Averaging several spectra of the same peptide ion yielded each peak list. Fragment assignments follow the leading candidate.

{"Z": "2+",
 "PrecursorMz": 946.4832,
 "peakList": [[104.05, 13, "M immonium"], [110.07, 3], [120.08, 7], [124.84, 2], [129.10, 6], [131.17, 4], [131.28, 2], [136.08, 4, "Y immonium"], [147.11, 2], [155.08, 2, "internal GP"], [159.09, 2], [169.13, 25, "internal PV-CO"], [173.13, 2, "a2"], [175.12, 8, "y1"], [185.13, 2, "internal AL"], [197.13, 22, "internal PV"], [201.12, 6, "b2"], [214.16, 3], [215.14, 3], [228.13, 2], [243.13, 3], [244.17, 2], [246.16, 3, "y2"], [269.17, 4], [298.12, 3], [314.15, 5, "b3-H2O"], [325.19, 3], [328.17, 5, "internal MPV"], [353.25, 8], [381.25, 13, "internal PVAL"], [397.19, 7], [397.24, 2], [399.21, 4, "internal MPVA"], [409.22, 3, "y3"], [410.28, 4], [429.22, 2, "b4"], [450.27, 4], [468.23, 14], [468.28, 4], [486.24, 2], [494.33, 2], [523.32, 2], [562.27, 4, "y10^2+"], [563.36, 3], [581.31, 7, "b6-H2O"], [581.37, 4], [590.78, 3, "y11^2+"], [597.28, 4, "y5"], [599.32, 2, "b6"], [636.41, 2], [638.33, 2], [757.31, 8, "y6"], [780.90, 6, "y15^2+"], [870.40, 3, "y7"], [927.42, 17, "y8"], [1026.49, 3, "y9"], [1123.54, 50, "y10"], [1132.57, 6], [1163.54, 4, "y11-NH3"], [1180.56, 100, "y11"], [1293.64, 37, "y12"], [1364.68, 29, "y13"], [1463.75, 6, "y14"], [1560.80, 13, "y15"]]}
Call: LSMPVALGPVGLC[Carbamidomethyl]GMYAR
Est. probability: 99%
Chemical formula: C83H138N22O22S3
Theoretical neutral mass: 1890.9518 Da
Intensity explained: 78%
Backbone bonds with an ion: 15 of 17

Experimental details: Sample source (organism): Escherichia coli. The peptide ions were fragmented by HCD.